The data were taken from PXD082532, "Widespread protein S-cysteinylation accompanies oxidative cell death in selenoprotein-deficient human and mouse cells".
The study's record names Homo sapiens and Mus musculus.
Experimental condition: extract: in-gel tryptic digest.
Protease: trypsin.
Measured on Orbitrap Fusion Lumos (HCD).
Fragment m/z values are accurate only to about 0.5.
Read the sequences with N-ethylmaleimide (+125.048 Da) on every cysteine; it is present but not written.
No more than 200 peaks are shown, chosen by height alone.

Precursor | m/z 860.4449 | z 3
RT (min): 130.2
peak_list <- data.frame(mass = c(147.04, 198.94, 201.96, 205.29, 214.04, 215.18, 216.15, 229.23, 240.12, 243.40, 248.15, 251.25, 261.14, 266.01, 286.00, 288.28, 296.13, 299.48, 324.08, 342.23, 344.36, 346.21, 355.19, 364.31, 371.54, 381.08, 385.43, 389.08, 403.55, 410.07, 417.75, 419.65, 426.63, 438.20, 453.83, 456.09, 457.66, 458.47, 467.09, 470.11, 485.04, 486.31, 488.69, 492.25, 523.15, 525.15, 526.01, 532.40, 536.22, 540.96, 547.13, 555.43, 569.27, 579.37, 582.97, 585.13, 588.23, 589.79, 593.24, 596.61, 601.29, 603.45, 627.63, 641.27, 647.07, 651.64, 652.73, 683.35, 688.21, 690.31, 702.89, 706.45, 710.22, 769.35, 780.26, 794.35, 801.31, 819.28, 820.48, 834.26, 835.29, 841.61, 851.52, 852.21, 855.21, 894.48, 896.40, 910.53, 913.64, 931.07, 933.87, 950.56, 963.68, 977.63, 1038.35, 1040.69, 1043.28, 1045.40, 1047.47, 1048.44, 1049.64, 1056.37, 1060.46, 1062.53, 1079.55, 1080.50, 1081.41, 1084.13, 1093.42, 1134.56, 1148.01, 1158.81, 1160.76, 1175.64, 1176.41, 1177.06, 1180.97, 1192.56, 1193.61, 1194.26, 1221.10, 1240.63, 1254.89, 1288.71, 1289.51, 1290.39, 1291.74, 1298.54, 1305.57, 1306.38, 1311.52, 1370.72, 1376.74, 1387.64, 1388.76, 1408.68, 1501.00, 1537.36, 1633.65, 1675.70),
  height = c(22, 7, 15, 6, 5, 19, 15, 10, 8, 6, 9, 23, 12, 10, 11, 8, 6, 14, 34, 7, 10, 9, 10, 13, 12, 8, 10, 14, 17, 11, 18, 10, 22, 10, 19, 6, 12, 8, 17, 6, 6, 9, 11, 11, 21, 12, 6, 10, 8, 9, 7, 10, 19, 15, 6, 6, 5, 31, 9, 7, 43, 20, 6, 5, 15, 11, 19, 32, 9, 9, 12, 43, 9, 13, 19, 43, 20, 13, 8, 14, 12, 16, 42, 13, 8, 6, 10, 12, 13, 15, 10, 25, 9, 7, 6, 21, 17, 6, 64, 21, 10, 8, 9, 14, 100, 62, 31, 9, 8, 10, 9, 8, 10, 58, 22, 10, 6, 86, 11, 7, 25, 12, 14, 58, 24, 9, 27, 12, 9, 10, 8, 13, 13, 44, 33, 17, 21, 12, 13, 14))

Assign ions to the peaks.
y1 147.04
y2 248.15
y4 492.25
y5^2 296.13
y6 706.45
y8 1047.47
y9 1175.64
y10 1288.71
y11 1387.64
y12 1501.00
b2 251.25
b8 794.35
b9 851.52
b10 950.56
b11 1079.55
b12 1192.56
b13 1291.74
b14^2 702.89
y8 13C 1048.44
b11 13C 1080.50
b12 13C 1193.61
y11 13C 1388.76

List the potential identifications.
{"LHAGATNEGVEIVLQCLDVMLTK": "99%"}

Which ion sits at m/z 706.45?
The ion y6 accounts for m/z 706.45: the last 6 residues (DVMLTK), charge 1+.

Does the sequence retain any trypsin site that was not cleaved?
Missed sites: 0.

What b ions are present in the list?
b2, b8, b9, b10, b11, b12, b13 and b14.

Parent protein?
Nucleolar complex protein 3 homolog (NOC3L, Q8WTT2, Homo sapiens), residues 591 to 613.